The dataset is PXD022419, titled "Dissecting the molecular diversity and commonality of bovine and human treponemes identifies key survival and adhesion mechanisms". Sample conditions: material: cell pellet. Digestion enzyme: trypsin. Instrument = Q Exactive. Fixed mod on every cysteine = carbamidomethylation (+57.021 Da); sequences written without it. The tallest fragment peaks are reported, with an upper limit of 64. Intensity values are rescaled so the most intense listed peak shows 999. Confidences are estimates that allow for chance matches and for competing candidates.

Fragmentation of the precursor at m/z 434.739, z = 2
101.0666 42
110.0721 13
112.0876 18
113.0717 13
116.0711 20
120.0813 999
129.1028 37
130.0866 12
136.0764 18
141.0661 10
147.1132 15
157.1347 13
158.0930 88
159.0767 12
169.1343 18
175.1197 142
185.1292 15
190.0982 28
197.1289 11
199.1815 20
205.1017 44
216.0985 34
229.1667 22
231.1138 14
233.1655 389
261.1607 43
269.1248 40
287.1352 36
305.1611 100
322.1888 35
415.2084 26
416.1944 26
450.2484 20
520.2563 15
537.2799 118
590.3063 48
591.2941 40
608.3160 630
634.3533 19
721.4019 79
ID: FIASQFR
ID confidence: 99%
Chemical formula: C41H61N11O10 | Bond coverage: 6 of 6 | Neutral mass: 867.463 Da
Ions assigned:
* 112.0876 = Imm-R-NH3
* 120.0813 = Imm-F
* 141.0661 = internal AS-H2O
* 157.1347 = internal IA-CO
* 158.0930 = y1-NH3
* 159.0767 = internal AS
* 175.1197 = y1
* 185.1292 = internal IA
* 216.0985 = internal SQ
* 233.1655 = a2
* 261.1607 = b2
* 269.1248 = internal ASQ-H2O
* 287.1352 = internal ASQ
* 305.1611 = y2-NH3
* 322.1888 = y2
* 450.2484 = y3
* 520.2563 = y4-NH3
* 537.2799 = y4
* 590.3063 = y5-H2O
* 591.2941 = y5-NH3
* 608.3160 = y5
* 721.4019 = y6